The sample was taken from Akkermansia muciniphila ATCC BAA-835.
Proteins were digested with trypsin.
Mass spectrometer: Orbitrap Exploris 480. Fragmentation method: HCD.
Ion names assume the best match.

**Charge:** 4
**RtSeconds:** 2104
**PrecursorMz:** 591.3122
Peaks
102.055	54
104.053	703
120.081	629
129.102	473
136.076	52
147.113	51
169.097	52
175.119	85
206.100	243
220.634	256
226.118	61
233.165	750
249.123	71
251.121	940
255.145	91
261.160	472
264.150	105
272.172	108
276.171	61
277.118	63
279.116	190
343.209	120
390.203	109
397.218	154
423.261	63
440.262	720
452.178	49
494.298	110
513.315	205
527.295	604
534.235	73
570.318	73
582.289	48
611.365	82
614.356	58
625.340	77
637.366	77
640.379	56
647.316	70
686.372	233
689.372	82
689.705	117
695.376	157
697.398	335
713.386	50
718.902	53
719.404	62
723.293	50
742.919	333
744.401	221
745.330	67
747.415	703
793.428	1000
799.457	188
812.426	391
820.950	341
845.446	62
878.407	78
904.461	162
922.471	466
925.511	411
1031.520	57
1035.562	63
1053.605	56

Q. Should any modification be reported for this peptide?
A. No modification to report.

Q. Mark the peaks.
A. 175.119 -> y1 +R, 272.172 -> y2 +P, 343.209 -> y3 +A, 440.262 -> y4 +P, 220.634 -> y4(2+), 527.295 -> y5 +S, 264.150 -> y5(2+), 640.379 -> y6 +I, 697.398 -> y7 +G, 812.426 -> y8 +D, 925.511 -> y9 +L, 1053.605 -> y10 +K, 686.372 -> y13(2+) +GNF, 742.919 -> y14(2+) +L, 799.457 -> y15(2+) +L, 695.376 -> y19(3+), 744.401 -> y20(3+) +F, 279.116 -> b2 +MF, 878.407 -> b7, 255.145 -> y2-17, 251.121 -> a2, 169.097 -> internal PA, 249.123 -> internal FE-28, 276.171 -> internal FK, 277.118 -> internal FE, 102.055 -> immonium E, 104.053 -> immonium M, 120.081 -> immonium F

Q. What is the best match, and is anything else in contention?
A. MFEDNKLLGNFKLDGISPAPR (99%)

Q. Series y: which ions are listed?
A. y1, y2, y3, y4, y5, y6, y7, y8, y9, y10, y13, y14, y15, y19 and y20.

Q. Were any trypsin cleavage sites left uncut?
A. Total missed: 2 (after K6 and K12).

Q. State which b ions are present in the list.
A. b2 and b7.

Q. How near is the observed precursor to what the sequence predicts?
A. With a calculated m/z of 591.3111, the error comes to +1.9 ppm.